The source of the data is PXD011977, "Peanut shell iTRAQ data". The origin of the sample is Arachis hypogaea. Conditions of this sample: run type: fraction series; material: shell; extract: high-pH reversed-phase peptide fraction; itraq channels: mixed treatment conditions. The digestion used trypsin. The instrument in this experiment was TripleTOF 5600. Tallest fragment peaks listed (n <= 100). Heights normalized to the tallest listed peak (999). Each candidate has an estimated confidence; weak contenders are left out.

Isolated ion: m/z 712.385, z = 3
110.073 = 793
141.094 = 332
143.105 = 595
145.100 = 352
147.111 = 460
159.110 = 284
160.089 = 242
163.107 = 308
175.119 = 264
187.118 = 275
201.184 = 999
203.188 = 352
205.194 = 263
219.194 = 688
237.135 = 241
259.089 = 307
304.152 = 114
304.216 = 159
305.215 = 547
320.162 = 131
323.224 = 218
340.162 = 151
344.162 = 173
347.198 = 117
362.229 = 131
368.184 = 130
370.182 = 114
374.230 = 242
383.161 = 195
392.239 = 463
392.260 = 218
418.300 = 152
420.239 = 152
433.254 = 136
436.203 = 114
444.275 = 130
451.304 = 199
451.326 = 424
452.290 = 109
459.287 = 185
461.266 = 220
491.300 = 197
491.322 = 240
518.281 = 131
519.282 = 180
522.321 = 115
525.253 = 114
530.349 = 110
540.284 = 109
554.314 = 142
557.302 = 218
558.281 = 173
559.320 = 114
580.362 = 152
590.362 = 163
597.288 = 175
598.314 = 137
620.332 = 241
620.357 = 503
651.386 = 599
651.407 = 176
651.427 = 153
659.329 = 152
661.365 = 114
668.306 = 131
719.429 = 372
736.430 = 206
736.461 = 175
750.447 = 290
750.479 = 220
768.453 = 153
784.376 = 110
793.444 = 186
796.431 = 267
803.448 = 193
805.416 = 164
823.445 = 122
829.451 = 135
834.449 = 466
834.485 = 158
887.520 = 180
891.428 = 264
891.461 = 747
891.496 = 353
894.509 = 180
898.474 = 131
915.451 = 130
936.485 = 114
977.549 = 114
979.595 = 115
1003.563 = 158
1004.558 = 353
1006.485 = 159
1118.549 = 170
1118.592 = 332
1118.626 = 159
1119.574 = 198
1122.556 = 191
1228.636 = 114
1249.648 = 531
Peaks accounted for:
451.326	y1
580.362	y2
651.407	y3
750.479	y4
887.520	y5
444.275	y5(2+)
392.239	b1
491.322	b2
620.357	b3
719.429	b4
1003.563	b7
110.073	Imm-H
305.215	cleaved tag
Best hit: [+304.2054]-SVEVNGINMHVAEK[+304.2054] [confident]
PTMs: an iTRAQ 8-plex tag on the N-terminus and an iTRAQ 8-plex tag on K14; Molecular formula: C78[13C]14H155N25[15N]2O28S; Explained intensity: 18%; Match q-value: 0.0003; Neutral mass: 2134.133 Da; Order taken from the database: N5-I7, N8-M9